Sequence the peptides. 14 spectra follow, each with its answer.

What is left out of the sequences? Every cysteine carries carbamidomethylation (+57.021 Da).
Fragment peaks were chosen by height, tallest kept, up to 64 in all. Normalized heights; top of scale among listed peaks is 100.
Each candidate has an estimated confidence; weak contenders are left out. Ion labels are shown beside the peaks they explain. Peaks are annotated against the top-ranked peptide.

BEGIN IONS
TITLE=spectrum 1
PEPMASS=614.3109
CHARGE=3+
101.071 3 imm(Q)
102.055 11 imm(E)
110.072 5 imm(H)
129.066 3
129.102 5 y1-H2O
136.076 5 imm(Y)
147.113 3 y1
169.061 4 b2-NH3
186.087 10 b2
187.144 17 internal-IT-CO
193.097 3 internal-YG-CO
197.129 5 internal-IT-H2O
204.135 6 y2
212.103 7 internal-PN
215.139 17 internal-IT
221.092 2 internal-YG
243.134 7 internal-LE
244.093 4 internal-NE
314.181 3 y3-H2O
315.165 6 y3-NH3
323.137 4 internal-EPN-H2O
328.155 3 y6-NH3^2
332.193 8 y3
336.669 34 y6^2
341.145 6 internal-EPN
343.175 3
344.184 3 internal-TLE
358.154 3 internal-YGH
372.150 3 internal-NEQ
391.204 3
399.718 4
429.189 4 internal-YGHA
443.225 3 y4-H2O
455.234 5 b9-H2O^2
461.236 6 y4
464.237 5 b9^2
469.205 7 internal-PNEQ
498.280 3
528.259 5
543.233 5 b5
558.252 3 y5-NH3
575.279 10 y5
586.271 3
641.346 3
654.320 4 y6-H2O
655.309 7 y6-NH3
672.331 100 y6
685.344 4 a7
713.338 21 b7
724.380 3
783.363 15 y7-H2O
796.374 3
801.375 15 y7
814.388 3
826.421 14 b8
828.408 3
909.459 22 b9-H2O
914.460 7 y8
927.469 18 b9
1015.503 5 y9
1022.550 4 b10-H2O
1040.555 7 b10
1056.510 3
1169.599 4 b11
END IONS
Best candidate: GQYGHAVITLEPNEQGK
Estimated confidence: 99%
Bond coverage: 12 of 16 | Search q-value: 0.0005 | Neutral mass: 1839.911 Da

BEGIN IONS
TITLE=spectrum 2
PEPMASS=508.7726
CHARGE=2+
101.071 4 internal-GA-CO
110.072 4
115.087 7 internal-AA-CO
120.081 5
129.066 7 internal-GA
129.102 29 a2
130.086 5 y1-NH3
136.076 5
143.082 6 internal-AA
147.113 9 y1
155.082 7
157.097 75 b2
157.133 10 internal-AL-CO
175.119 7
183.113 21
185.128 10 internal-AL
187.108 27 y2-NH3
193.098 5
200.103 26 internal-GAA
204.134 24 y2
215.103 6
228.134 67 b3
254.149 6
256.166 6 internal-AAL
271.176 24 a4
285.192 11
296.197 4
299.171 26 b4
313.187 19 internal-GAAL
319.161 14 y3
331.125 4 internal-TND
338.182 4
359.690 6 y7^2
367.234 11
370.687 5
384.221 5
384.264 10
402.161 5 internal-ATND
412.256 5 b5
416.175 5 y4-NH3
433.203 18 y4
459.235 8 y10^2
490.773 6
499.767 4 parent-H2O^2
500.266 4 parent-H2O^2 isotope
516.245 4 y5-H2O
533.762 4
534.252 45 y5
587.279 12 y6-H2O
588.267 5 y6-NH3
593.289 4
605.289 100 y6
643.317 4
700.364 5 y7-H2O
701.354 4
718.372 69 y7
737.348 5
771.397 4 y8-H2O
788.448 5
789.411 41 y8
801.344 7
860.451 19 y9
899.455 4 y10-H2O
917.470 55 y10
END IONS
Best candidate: VGAALATNDGK
Estimated confidence: 99%
Bond coverage: 10 of 10 | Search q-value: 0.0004 | Neutral mass: 1015.531 Da

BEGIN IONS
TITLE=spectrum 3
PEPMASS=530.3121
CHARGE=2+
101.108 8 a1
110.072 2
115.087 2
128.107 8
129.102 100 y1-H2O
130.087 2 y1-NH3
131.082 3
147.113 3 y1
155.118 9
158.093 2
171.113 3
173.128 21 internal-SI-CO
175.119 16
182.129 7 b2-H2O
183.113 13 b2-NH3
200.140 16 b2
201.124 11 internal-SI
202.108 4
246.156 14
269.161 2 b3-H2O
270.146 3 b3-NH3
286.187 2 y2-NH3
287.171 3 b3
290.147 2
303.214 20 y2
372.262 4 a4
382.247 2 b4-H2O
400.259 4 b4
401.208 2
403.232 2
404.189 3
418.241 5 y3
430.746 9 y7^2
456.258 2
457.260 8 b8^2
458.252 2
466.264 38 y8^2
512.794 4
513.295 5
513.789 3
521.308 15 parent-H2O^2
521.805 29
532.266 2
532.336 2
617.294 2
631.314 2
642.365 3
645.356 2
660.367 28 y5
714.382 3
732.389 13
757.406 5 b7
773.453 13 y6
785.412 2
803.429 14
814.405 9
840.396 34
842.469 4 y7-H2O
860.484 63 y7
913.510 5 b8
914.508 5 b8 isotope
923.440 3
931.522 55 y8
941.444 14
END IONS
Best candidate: KASIELDRK
Estimated confidence: 99%
Bond coverage: 7 of 8 | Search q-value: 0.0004 | Neutral mass: 1058.610 Da

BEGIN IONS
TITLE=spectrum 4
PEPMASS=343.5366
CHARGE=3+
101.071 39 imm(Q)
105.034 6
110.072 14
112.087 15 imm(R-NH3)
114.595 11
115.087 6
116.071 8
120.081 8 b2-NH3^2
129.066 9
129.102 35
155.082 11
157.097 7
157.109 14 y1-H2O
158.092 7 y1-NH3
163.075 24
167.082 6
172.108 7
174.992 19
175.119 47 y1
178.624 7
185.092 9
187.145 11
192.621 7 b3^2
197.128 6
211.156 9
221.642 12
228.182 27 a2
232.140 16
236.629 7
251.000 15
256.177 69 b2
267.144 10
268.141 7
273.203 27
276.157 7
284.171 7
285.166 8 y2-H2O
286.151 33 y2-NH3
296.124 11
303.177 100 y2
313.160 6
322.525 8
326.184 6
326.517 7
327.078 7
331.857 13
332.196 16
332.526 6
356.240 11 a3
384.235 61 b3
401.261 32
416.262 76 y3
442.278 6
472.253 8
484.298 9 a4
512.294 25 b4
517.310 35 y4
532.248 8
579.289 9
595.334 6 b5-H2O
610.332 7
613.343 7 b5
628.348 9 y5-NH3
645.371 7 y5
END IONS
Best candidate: RVQQTLQR
Estimated confidence: 99%
Bond coverage: 6 of 7 | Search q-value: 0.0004 | Neutral mass: 1027.588 Da

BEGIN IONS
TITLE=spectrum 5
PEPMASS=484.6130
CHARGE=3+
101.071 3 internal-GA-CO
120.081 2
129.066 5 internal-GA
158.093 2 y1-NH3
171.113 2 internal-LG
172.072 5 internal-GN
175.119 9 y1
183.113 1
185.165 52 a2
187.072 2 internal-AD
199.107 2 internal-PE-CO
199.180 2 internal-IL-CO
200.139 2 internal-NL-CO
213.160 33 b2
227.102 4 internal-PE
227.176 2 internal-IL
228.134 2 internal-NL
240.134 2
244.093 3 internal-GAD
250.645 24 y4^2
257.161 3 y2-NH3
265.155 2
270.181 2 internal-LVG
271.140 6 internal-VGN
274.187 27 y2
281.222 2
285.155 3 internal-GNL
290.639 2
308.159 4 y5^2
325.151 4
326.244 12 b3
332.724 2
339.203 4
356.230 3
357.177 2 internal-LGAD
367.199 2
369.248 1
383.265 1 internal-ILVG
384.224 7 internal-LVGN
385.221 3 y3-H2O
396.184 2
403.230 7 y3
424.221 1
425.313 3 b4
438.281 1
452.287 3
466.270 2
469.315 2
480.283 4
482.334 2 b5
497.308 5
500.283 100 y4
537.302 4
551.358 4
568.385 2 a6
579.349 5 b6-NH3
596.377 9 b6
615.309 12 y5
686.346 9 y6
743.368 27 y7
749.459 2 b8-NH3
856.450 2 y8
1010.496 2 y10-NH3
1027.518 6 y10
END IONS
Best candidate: VILVGNLGADPEVR
Estimated confidence: 99%
Bond coverage: 12 of 13 | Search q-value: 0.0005 | Neutral mass: 1450.817 Da

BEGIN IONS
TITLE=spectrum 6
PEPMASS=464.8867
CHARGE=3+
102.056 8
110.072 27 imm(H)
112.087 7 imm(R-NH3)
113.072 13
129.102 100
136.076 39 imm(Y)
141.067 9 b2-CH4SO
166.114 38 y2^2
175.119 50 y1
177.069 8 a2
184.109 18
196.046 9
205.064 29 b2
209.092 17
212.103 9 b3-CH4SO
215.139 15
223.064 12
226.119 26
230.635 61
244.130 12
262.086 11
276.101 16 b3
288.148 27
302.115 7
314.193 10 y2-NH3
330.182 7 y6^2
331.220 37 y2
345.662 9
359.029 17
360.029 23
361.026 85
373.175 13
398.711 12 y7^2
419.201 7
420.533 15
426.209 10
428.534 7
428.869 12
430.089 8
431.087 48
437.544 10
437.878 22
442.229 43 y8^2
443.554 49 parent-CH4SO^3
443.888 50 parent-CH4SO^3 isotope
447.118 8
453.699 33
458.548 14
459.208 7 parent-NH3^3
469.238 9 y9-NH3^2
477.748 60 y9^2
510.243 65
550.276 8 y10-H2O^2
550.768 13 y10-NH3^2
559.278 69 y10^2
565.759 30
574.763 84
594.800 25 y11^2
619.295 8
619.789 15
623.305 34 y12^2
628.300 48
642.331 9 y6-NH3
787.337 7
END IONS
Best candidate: M(+15.99)GAYASHGGVDRR
Estimated confidence: 99%
Bond coverage: 9 of 12 | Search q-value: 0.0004 | Neutral mass: 1391.638 Da

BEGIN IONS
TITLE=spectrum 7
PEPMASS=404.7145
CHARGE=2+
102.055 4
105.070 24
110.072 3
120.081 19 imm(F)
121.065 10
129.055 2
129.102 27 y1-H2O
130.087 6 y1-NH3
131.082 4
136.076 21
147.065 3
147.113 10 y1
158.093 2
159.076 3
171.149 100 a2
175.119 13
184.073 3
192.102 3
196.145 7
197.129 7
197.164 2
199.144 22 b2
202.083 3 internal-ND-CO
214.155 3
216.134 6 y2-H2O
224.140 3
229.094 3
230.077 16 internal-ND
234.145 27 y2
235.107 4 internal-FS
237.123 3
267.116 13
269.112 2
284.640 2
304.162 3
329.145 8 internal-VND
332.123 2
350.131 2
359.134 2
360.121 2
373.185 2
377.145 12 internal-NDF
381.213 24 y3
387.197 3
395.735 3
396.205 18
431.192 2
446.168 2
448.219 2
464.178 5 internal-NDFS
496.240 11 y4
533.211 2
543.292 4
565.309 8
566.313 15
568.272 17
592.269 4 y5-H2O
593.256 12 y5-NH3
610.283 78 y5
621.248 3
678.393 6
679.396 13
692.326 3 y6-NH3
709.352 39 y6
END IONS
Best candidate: VVNDFSK
Estimated confidence: 99%
Bond coverage: 6 of 6 | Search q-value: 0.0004 | Neutral mass: 807.414 Da

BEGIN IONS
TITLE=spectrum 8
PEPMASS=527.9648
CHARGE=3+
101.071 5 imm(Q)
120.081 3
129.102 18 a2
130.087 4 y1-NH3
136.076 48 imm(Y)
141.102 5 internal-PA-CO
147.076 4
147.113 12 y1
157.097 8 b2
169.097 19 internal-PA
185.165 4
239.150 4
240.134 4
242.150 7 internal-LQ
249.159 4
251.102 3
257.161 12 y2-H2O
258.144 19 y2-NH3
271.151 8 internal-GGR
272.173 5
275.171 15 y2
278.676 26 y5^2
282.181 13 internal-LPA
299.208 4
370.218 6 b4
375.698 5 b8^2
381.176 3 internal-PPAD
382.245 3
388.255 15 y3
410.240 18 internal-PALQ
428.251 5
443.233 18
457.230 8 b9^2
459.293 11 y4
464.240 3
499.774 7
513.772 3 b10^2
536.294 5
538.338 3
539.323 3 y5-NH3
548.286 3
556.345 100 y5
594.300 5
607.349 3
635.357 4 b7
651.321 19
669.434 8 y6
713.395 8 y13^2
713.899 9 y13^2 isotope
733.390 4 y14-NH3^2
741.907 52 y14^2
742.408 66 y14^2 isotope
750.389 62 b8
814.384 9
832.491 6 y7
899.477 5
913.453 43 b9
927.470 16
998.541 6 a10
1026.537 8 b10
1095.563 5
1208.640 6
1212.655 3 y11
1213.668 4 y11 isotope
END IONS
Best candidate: VGGRPPADYLPALQK
Estimated confidence: 99%
Bond coverage: 11 of 14 | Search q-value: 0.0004 | Neutral mass: 1580.873 Da

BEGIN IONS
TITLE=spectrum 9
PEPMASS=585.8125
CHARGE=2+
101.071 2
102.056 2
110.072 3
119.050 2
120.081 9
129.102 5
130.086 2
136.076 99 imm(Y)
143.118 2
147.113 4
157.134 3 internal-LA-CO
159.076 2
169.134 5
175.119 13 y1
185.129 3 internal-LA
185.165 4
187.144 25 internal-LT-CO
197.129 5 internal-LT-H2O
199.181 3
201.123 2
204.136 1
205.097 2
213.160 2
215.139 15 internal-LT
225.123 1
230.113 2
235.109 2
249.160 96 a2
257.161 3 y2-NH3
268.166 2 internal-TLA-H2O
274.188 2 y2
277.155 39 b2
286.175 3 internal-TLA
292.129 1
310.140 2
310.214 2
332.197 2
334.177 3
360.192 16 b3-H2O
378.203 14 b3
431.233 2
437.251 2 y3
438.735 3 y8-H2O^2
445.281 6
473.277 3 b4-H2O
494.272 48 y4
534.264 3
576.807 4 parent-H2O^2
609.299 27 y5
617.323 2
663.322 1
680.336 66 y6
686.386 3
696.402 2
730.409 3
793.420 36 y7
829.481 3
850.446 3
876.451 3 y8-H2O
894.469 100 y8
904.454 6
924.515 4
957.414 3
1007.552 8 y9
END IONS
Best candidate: YLTLADGYVR
Estimated confidence: 99%
Bond coverage: 9 of 9 | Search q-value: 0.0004 | Neutral mass: 1169.610 Da

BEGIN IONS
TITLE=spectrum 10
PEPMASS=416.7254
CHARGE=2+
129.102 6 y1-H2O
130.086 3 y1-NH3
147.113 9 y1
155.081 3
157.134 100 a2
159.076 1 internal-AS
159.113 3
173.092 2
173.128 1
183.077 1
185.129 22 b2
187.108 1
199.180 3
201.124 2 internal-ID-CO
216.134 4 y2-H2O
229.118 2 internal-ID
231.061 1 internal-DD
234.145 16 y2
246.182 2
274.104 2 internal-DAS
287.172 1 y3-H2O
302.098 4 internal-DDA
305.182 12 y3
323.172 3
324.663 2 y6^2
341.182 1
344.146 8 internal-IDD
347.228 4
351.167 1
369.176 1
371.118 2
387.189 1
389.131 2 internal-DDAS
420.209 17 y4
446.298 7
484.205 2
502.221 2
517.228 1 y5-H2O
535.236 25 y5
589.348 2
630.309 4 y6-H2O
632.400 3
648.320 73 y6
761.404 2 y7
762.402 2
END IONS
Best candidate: AIIDDASK
Estimated confidence: 99%
Bond coverage: 7 of 7 | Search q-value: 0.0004 | Neutral mass: 831.436 Da

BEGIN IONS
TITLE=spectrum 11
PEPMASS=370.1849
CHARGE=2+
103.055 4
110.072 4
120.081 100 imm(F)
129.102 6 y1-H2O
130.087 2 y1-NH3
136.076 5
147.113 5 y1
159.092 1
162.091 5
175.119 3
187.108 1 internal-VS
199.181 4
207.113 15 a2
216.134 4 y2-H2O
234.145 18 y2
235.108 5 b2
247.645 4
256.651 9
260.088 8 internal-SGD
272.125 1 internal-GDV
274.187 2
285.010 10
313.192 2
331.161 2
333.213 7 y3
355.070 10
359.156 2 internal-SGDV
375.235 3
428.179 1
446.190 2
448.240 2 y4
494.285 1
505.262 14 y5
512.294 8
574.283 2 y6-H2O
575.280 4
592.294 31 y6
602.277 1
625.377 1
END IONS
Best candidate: FSGDVSK
Estimated confidence: 99%
Bond coverage: 6 of 6 | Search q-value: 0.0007 | Neutral mass: 738.355 Da

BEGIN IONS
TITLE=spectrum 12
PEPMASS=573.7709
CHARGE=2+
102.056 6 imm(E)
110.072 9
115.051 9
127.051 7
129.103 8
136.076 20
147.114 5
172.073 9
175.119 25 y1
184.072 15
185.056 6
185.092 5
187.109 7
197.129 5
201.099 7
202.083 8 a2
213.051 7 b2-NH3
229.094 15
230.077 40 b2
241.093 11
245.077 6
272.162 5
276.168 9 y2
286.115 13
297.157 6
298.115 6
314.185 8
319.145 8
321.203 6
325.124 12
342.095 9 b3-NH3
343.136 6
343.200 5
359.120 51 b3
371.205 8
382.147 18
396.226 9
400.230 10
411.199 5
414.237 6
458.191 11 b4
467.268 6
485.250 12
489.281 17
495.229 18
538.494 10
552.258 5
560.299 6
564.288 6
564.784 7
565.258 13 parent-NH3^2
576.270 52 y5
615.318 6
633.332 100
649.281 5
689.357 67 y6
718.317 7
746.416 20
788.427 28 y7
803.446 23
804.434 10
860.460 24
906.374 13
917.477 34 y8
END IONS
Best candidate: NDEVIGNETR
Estimated confidence: 99%
Bond coverage: 6 of 9 | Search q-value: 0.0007 | Neutral mass: 1145.527 Da

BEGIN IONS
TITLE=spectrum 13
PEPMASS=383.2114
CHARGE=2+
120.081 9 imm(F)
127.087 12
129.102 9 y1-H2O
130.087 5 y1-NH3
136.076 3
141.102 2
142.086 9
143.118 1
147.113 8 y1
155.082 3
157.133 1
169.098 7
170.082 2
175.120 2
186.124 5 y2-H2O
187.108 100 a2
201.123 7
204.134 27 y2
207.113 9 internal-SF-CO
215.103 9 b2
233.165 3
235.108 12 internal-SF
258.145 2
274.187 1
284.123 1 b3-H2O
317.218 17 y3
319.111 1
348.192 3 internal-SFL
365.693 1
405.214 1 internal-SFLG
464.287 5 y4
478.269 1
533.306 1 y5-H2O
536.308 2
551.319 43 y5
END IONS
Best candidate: DVSFLGK
Estimated confidence: 99%
Bond coverage: 5 of 6 | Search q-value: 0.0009 | Neutral mass: 764.408 Da

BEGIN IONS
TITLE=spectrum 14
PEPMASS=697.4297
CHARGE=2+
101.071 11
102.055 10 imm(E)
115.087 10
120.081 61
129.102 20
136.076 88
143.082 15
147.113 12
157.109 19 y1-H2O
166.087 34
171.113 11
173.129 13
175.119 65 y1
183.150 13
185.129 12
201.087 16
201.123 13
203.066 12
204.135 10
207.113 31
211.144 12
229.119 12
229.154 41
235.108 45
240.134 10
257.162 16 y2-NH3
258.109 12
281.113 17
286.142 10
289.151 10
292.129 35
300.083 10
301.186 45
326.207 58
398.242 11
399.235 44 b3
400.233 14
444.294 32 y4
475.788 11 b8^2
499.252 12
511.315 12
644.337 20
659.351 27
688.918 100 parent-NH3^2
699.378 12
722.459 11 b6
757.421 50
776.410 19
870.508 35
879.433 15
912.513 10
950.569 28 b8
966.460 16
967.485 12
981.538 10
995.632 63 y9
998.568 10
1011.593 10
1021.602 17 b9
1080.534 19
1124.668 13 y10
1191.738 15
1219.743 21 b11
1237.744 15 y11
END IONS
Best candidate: RLEPILVEAVVR
Estimated confidence: 99%
Bond coverage: 7 of 11 | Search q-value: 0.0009 | Neutral mass: 1392.845 Da

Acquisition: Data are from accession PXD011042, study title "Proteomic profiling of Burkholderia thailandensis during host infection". Organisms in this study: Homo sapiens and Burkholderia thailandensis. The study applies BONCAT labelling (azidonorleucine incorporated through an engineered methionyl-tRNA synthetase, then biotin click chemistry and streptavidin enrichment) to Burkholderia thailandensis. It profiles the bacterial proteome during infection of A549 human lung epithelial cells and compares it with bacterial monoculture in LB. Input lysates and enriched eluates were analysed, with three biological replicates per condition for the quantitative comparison. Digest: trypsin. The measurements were made on Q Exactive.